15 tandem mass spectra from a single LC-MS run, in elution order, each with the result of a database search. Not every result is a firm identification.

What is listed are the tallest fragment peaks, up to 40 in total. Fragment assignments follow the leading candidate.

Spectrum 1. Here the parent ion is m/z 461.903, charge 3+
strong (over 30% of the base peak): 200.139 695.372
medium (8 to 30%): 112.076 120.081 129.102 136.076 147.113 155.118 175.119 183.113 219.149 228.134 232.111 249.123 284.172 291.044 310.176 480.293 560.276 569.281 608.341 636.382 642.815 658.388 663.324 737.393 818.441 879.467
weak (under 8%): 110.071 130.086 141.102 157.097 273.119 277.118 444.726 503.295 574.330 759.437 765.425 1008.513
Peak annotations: 147.113 (y_1), 284.172 (y_2), 480.293 (y_4), 636.382 (y_5), 765.425 (y_6), 879.467 (y_7), 1008.513 (y_8), 569.281 (y_9(2+)), 642.815 (y_10(2+)), 129.102 (y_1-H2O), 130.086 (y_1-NH3), 560.276 (y_9-H2O(2+)), 219.149 (a_2), 110.071 (immonium H), 120.081 (immonium F)
Rank 1: VFEENEK[+27.9949]PVHK, 90%
Theoretical neutral mass: 1382.6830 Da
Explained intensity: 30%
Backbone bonds with an ion: 9 of 10
Species: Caenorhabditis elegans
Order taken from the database: P8-V9

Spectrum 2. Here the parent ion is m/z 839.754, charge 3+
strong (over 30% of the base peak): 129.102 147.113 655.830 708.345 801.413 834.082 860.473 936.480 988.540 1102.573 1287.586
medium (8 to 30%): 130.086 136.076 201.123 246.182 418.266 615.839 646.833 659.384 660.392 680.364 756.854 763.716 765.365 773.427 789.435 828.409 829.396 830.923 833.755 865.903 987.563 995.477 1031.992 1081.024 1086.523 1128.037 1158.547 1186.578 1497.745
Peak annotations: 147.113 (y_1), 246.182 (y_2), 418.266 (y_4), 660.392 (y_6), 789.435 (y_7), 860.473 (y_8), 988.540 (y_9), 1102.573 (y_10), 615.839 (y_11(2+)), 680.364 (y_12(2+)), 1081.024 (y_18(2+)), 763.716 (y_19(3+)), 801.413 (y_20(3+)), 995.477 (b_8), 1158.547 (b_9), 1287.586 (b_10), 708.345 (b_11(2+)), 765.365 (b_12(2+)), 829.396 (b_13(2+)), 129.102 (y_1-H2O), 130.086 (y_1-NH3), 756.854 (b_12-NH3(2+)), 1128.037 (b_19-NH3(2+)), 201.123 (a_2), 833.755 (precursor-H2O(3+)), 834.082 (precursor-NH3(3+)), 136.076 (immonium Y)
Rank 1: DLKVH[+57.0215]SEEYEKNQAEIEATVK, 40%; alternatively DLKVHSEE[+57.0215]YEKNQAEIEATVK, 10%; alternatively DLKVHSE[+57.0215]EYEKNQAEIEATVK, 10%; alternatively DLK[+57.0215]VHSEEYEKNQAEIEATVK, 5%
Localization is not certain.

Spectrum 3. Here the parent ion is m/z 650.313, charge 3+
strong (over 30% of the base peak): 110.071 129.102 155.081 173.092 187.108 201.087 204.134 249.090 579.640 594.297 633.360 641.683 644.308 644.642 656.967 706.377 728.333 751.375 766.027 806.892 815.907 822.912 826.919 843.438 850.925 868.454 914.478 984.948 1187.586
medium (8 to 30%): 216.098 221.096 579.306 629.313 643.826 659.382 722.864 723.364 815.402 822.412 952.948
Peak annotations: 204.134 (y_1), 706.377 (y_5), 843.438 (y_6), 914.478 (y_7), 1187.586 (y_9), 594.297 (y_9(2+)), 643.826 (y_10(2+)), 751.375 (y_12(2+)), 815.402 (y_13(2+)), 850.925 (y_14(2+)), 249.090 (b_2), 187.108 (y_1-NH3), 806.892 (y_13-NH3(2+)), 221.096 (a_2), 644.308 (precursor-H2O(3+)), 644.642 (precursor-NH3(3+)), 155.081 (TA-H2O internal), 173.092 (TA internal), 216.098 (QS internal), 110.071 (immonium H), 815.907 (y_13(2+)+i)
Rank 1: M[+15.9949]TAQSQVSWAHPEYIK[+57.0215], 70%; alternatively M[+15.9949]TAQSQVSWAHPE[+57.0215]YIK, 5%
Localization is not certain.

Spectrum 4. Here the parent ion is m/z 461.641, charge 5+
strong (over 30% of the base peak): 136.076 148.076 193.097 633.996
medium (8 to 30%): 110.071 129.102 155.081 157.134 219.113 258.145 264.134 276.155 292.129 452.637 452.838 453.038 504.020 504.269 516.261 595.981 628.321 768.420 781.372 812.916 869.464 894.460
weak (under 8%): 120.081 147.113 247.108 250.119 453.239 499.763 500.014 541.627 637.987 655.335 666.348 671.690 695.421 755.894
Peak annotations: 147.113 (y_1), 276.155 (y_2), 666.348 (y_5), 781.372 (y_6), 894.460 (y_7), 516.261 (y_8(2+)), 541.627 (y_13(3+)), 595.981 (y_14(3+)), 633.996 (y_15(3+)), 671.690 (y_16(3+)), 292.129 (b_2), 129.102 (y_1-H2O), 258.145 (y_2-H2O), 193.097 (a_1), 264.134 (a_2), 110.071 (immonium H), 120.081 (immonium F), 136.076 (immonium Y)
Rank 1: [+57.0215]-YALNYQRPPLHIDKFDEK, 70%

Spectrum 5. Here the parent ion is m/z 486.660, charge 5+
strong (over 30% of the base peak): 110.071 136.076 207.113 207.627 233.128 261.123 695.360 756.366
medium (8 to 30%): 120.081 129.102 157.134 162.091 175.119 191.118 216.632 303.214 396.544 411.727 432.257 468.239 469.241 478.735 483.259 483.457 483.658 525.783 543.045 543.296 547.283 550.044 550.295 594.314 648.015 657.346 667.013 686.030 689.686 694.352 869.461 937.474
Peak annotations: 175.119 (y_1), 303.214 (y_2), 432.257 (y_3), 216.632 (y_3(2+)), 547.283 (y_4), 694.352 (y_5), 411.727 (y_6(2+)), 937.474 (y_7), 469.241 (y_7(2+)), 525.783 (y_8(2+)), 594.314 (y_9(2+)), 396.544 (y_9(3+)), 648.015 (y_15(3+)), 686.030 (y_16(3+)), 261.123 (b_2), 468.239 (b_7(2+)), 207.627 (y_3-H2O(2+)), 162.091 (a_1), 233.128 (a_2), 483.259 (precursor-NH3(5+)), 110.071 (immonium H), 120.081 (immonium F), 136.076 (immonium Y), 483.457 (precursor-NH3(5+)+i), 483.658 (precursor-NH3(5+)+2i)
Rank 1: [+26.0157]-YALNYQRPPLHIDKFDEKR, 85%
Theoretical neutral mass: 2428.2652 Da
Explained intensity: 66%
Backbone bonds with an ion: 13 of 18
Species: Caenorhabditis elegans
Order taken from the database: Y1-A2, Y5-R7, P8-L10

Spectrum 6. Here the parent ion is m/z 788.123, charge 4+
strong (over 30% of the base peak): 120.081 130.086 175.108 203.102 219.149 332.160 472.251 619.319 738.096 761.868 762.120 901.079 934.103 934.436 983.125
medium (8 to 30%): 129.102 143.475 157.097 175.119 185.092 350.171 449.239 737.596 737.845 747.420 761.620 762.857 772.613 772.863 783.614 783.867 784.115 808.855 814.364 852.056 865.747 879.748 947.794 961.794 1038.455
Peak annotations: none
Rank 1: no peptide assigned

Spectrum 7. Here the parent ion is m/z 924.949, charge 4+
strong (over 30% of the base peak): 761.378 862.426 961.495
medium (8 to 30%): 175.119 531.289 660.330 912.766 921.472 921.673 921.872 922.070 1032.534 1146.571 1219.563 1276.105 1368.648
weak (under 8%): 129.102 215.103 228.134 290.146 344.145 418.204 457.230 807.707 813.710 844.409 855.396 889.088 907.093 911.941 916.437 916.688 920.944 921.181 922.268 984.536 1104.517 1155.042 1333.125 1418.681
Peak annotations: 175.119 (y_1), 290.146 (y_2), 418.204 (y_3), 531.289 (y_4), 660.330 (y_5), 761.378 (y_6), 862.426 (y_7), 961.495 (y_8), 1032.534 (y_9), 1146.571 (y_10), 215.103 (b_2), 344.145 (b_3), 457.230 (b_4), 984.536 (b_9), 855.396 (b_15(2+)), 1104.517 (b_19(2+)), 1155.042 (b_20(2+)), 1219.563 (b_21(2+)), 1276.105 (b_22(2+)), 1333.125 (b_23(2+)), 889.088 (b_23(3+)), 1368.648 (b_24(2+)), 912.766 (b_24(3+)), 844.409 (y_7-H2O), 228.134 (NI internal)
Rank 1: VDELKGTLQTM[+31.9898]M[+15.9949]AENIRDNTELNAVTTELQDR, 80%

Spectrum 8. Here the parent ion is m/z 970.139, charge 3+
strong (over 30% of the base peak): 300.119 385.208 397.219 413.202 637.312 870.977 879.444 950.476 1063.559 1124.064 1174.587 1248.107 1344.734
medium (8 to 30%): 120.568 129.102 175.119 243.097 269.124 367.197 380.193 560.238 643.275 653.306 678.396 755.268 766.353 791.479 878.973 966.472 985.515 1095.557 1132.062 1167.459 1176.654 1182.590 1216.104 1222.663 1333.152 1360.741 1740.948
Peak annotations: 175.119 (y_1), 637.312 (y_5), 766.353 (y_6), 879.444 (y_7), 950.476 (y_8), 1063.559 (y_9), 1176.654 (y_10), 1344.734 (y_12), 1740.948 (y_16), 870.977 (y_16(2+)), 985.515 (y_18(2+)), 1095.557 (y_20(2+)), 1124.064 (y_21(2+)), 1174.587 (y_22(2+)), 1248.107 (y_23(2+)), 1333.152 (y_25(2+)), 1216.104 (y_23-CH4SO(2+)), 269.124 (PGN internal), 397.219 (PGNK internal)
Rank 1: T[+27.9949]NGIM[+15.9949]TGGYNDPGNKPALIALEPMYAR, 70%; alternatively [+27.9949]-TNGIM[+15.9949]TGGYNDPGNKPALIALEPMYAR, 15%
Localization is not certain.
Species: Caenorhabditis elegans

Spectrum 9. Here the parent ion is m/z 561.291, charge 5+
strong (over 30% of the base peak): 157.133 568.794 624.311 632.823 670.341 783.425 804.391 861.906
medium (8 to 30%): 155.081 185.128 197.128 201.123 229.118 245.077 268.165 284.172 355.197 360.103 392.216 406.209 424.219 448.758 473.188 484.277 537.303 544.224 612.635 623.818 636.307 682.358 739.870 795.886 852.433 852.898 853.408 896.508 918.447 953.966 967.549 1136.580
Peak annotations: 284.172 (y_2), 852.433 (y_7), 1136.580 (y_10), 568.794 (y_10(2+)), 632.823 (y_11(2+)), 682.358 (y_12(2+)), 739.870 (y_13(2+)), 804.391 (y_14(2+)), 861.906 (y_15(2+)), 918.447 (y_16(2+)), 612.635 (y_16(3+)), 953.966 (y_17(2+)), 636.307 (y_17(3+)), 155.081 (b_2), 268.165 (b_3), 355.197 (b_4), 670.341 (b_7), 783.425 (b_8), 896.508 (b_9), 967.549 (b_10), 623.818 (y_11-H2O(2+)), 624.311 (y_11-NH3(2+)), 795.886 (y_14-NH3(2+)), 852.898 (y_15-H2O(2+)), 424.219 (b_5-H2O), 537.303 (b_6-H2O), 157.133 (LA-CO internal), 185.128 (LA internal), 201.123 (LS internal), 229.118 (ID internal), 245.077 (DE internal), 360.103 (DED internal), 473.188 (LDED internal)
Rank 1: [+26.0157]-AGLSSIDLLALDEDVQGQVSESHKHK, 85%
Theoretical neutral mass: 2801.4196 Da
Explained intensity: 89%
Backbone bonds with an ion: 15 of 25
Species: Caenorhabditis elegans
Order taken from the database: A1-G2, S5-D7, G17-V19, S20-K24, H25-K26

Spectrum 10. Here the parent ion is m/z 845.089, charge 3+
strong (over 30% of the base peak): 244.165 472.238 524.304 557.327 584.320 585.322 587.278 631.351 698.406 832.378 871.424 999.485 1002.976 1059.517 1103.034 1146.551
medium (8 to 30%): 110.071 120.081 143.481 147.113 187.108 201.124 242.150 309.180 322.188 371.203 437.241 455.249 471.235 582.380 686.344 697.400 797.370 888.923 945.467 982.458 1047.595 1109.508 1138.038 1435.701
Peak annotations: 147.113 (y_1), 371.203 (y_3), 587.278 (y_5), 686.344 (y_6), 871.424 (y_8), 999.485 (y_9), 832.378 (y_15(2+)), 888.923 (y_16(2+)), 945.467 (y_17(2+)), 1002.976 (y_18(2+)), 1059.517 (y_19(2+)), 1103.034 (y_20(2+)), 1146.551 (y_21(2+)), 242.150 (b_3), 1435.701 (b_14), 797.370 (y_7-NH3), 982.458 (y_9-NH3), 1138.038 (y_21-NH3(2+)), 187.108 (VS internal), 201.124 (LS internal), 110.071 (immonium H)
Rank 1: AGLSSIDLLALDEDVQGQVSESHK with a sodium ion in place of a proton (+21.982 Da) (unlocalised), 90%
Species: Caenorhabditis elegans

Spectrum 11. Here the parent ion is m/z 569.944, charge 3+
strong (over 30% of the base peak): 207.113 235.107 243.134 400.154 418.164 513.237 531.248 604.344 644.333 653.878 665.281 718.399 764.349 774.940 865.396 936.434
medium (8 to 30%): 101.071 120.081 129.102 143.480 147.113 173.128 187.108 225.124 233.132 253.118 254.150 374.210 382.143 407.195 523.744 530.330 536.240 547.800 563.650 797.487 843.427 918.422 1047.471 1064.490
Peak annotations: 147.113 (y_1), 407.195 (y_3), 536.240 (y_4), 665.281 (y_5), 764.349 (y_6), 865.396 (y_7), 936.434 (y_8), 1064.490 (y_9), 418.164 (b_3), 531.248 (b_4), 644.333 (b_5), 843.427 (b_7), 129.102 (y_1-H2O), 918.422 (y_8-H2O), 1047.471 (y_9-NH3), 523.744 (y_9-H2O(2+)), 253.118 (b_2-H2O), 400.154 (b_3-H2O), 513.237 (b_4-H2O), 243.134 (a_2), 374.210 (M[+15.9949]LL internal), 101.071 (immonium Q)
Rank 1: [+42.0106]-EVM[+15.9949]LLQATVEEMEK, 60%

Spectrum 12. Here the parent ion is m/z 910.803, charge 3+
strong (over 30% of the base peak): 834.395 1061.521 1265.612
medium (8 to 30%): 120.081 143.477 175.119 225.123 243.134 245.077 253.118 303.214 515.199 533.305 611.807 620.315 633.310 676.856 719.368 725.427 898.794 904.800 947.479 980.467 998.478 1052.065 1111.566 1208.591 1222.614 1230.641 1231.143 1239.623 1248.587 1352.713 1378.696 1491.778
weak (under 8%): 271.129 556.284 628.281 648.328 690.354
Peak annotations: 175.119 (y_1), 303.214 (y_2), 533.305 (y_4), 648.328 (y_5), 719.368 (y_6), 834.395 (y_7), 947.479 (y_8), 1061.521 (y_9), 1208.591 (y_10), 1265.612 (y_11), 633.310 (y_11(2+)), 1378.696 (y_12), 1491.778 (y_13), 1052.065 (y_18(2+)), 1230.641 (y_21(2+)), 271.129 (b_2), 515.199 (b_4), 628.281 (b_5), 998.478 (b_8), 1111.566 (b_9), 556.284 (b_9(2+)), 1239.623 (b_10), 620.315 (b_10(2+)), 1352.713 (b_11), 676.856 (b_11(2+)), 1248.587 (y_11-NH3), 253.118 (b_2-H2O), 980.467 (b_8-H2O), 611.807 (b_10-NH3(2+)), 243.134 (a_2), 904.800 (precursor-H2O(3+)), 245.077 (DE internal), 120.081 (immonium F), 1231.143 (y_21(2+)+i)
Rank 1: [+42.0106]-EVDEINKQLQLLGFNIDADTEKR, 85%
Theoretical neutral mass: 2729.3872 Da
Explained intensity: 92%
Backbone bonds with an ion: 17 of 22
Species: Caenorhabditis elegans
Order taken from the database: E1-V2, D3-E4, N6-Q8, T20-E21

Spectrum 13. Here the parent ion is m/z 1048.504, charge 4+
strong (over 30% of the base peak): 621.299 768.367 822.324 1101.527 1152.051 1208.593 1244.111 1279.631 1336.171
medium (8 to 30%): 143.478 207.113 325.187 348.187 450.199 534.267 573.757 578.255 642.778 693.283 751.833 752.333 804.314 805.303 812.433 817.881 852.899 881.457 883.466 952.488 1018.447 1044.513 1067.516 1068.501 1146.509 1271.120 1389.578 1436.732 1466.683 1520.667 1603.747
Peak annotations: 348.187 (y_3), 534.267 (y_4), 621.299 (y_5), 768.367 (y_6), 881.457 (y_7), 952.488 (y_8), 1067.516 (y_9), 1466.683 (y_13), 1603.747 (y_14), 1101.527 (y_19(2+)), 1152.051 (y_20(2+)), 1208.593 (y_21(2+)), 1244.111 (y_22(2+)), 1279.631 (y_23(2+)), 1336.171 (y_24(2+)), 450.199 (b_4), 578.255 (b_5), 693.283 (b_6), 822.324 (b_7), 1018.447 (b_9), 1146.509 (b_10), 1520.667 (b_13), 1271.120 (y_23-NH3(2+)), 804.314 (b_7-H2O), 805.303 (b_7-NH3), 1389.578 (b_12-H2O), 207.113 (a_2), 325.187 (PVQ internal)
Rank 1: SFNTQDEPVQC[+71.0371]SLIAALTDIQIEHGDQVDALFSWNSK, 70%

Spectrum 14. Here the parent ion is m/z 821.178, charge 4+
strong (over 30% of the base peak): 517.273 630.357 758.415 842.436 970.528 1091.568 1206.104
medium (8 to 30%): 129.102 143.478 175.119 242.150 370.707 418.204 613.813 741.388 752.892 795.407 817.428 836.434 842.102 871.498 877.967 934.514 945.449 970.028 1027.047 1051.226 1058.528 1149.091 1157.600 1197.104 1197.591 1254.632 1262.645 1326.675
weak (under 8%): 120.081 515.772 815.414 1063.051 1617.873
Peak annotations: 175.119 (y_1), 418.204 (y_3), 517.273 (y_4), 630.357 (y_5), 758.415 (y_6), 871.498 (y_7), 1063.051 (y_18(2+)), 945.449 (b_9), 1058.528 (b_10), 1157.600 (b_11), 752.892 (b_14(2+)), 1617.873 (b_15), 877.967 (b_16(2+)), 934.514 (b_17(2+)), 970.028 (b_18(2+)), 1027.047 (b_19(2+)), 1091.568 (b_20(2+)), 1149.091 (b_21(2+)), 1206.104 (b_22(2+)), 1262.645 (b_23(2+)), 842.102 (b_23(3+)), 1326.675 (b_24(2+)), 741.388 (y_6-NH3), 370.707 (y_6-H2O(2+)), 613.813 (b_12-H2O(2+)), 1197.104 (b_22-H2O(2+)), 1197.591 (b_22-NH3(2+)), 242.150 (LQ internal), 120.081 (immonium F), 842.436 (b_23(3+)+i), 970.528 (b_18(2+)+i)
Rank 1: MGETVRPSSIVSFLLHIANEN[+0.9840]NLQIVQDR, 60%; alternatively MGETVRPSSIVSFLLHIANENN[+0.9840]LQIVQDR, 40%
Localization is not certain.
Species: Caenorhabditis elegans

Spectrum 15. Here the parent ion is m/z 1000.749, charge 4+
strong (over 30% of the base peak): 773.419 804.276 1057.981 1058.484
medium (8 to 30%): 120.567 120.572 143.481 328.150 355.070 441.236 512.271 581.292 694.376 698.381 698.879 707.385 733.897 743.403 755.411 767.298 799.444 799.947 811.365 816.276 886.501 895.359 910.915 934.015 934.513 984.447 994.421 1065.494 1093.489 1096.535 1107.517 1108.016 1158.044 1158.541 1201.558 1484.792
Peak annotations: 767.298 (y_6), 895.359 (y_7), 994.421 (y_8), 1093.489 (y_9), 811.365 (y_13(2+)), 910.915 (y_15(2+)), 984.447 (y_16(2+)), 1057.981 (y_17(2+)), 1107.517 (y_18(2+)), 1158.044 (y_19(2+)), 1201.558 (y_20(2+)), 743.403 (b_14(2+)), 799.947 (b_15(2+)), 698.879 (b_13-H2O(2+)), 934.513 (b_18-H2O(2+)), 1058.484 (y_17(2+)+i), 1108.016 (y_18(2+)+i), 1158.541 (y_19(2+)+i)
Rank 1: LGDLASIPIK[+43.0058]FDTAISTVFFAQLDYHVVQTSDEC[+57.0215]R, 20%; alternatively [+43.0058]-LGDLASIPIKFDTAISTVFFAQLDYHVVQTSDEC[+57.0215]R, 15%
Localization is not certain.

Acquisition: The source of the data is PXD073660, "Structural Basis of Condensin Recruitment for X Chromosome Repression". The sample was prepared from Caenorhabditis elegans. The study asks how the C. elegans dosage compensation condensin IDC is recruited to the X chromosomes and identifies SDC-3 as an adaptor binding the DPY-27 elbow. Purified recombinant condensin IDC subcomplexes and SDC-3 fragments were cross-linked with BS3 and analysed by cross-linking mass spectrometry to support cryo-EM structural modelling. Recorded for this sample: treatment: BS3 cross-linking; dose: 0.5 mM BS3; extract: in-gel trypsin digest of cross-linked bands. Proteolysis: trypsin. Mass spectrometer: Orbitrap Ascend.